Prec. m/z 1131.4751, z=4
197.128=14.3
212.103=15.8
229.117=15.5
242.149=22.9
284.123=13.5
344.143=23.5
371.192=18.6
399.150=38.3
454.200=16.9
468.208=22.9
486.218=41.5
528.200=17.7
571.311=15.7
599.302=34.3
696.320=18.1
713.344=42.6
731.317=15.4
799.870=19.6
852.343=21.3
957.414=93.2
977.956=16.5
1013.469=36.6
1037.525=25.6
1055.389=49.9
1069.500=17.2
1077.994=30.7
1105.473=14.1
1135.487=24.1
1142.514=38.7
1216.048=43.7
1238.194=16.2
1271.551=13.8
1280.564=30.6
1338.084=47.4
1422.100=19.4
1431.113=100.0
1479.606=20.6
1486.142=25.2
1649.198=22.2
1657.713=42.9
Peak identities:
* 212.10 = internal-NP
* 229.12 = internal-VE
* 242.15 = b3
* 284.12 = internal-PAD
* 344.14 = internal-VED
* 371.19 = b4
* 399.15 = internal-PADD
* 468.21 = b5-H2O
* 486.22 = b5
* 528.20 = y8++
* 571.31 = a6
* 599.30 = b6
* 696.32 = b7-NH3
* 713.34 = b7
* 731.32 = y6-H3PO4
* 799.87 = y13-H3PO4++
* 957.41 = y8-H3PO4
* 977.96 = y16-H3PO4++
* 1013.47 = y17-H3PO4++
* 1055.39 = y8
* 1077.99 = y18-H3PO4++
* 1142.51 = y19-H3PO4++
* 1216.05 = y20-H3PO4++
* 1280.56 = y21-H3PO4++
* 1338.08 = y22-H3PO4++
* 1431.11 = y24-H3PO4++
* 1657.71 = y28-H3PO4++
ID: AAVEDINPADDPNNQGEDEFEEAEQVREENLPEES(+79.97)EEQK - highly likely, 90%
Mods: phosphorylation on S35; Formula: C182H277N50O83P; Calculated mass: 4521.8729 Da; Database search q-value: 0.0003; Species: Mus musculus; Observed mass: 4521.871 Da; Order taken from the database: A1-V3, P8-L31, P32-K39

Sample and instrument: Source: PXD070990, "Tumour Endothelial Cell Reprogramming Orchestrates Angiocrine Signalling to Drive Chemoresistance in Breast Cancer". The sample was taken from Mus musculus. Conditions of this sample: strain: MMTV-PyMT tumour-derived cancer cells; material: cultured tumour epithelial cells; time: 2 days; extract: phosphopeptides (TiO2 enrichment). Proteins were digested with trypsin. Instrument = Q Exactive.